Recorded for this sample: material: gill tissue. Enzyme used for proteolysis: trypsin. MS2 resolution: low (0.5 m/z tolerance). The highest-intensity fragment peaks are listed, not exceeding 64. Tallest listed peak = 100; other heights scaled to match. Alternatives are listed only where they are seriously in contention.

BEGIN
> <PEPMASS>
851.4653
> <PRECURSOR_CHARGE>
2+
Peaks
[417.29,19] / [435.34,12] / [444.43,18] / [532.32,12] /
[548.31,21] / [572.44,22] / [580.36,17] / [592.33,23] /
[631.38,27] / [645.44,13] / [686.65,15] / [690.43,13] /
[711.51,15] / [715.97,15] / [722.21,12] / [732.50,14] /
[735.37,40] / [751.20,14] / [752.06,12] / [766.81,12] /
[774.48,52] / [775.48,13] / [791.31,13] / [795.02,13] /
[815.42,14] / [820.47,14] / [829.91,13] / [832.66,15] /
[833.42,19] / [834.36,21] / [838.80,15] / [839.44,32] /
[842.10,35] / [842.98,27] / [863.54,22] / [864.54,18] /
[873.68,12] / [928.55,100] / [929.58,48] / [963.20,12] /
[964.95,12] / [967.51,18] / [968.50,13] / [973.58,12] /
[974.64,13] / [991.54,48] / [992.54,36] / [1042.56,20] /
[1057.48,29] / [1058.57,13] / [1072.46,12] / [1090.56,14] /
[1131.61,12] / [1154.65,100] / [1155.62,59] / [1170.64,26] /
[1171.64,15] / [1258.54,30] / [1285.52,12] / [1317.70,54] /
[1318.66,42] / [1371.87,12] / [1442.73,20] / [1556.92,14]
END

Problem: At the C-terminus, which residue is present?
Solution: Residue: lysine (K).

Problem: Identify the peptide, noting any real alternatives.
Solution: ISALYYQQYQLALK
Certainty: 99%

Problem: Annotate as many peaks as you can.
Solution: 444.43 is y4 | 548.31 is b5 | 572.44 is y5 | 711.51 is b6 | 715.97 is y11²⁺ | 735.37 is y6 | 795.02 is y13²⁺ | 839.44 is b7 | 842.10 is prec-H2O²⁺ | 863.54 is y7 | 967.51 is b8 | 968.50 is b8 M+1 | 973.58 is y8-H2O | 991.54 is y8 | 992.54 is y8 M+1 | 1154.65 is y9 | 1155.62 is y9 M+1 | 1258.54 is b10 | 1317.70 is y10 | 1318.66 is y10 M+1 | 1442.73 is b12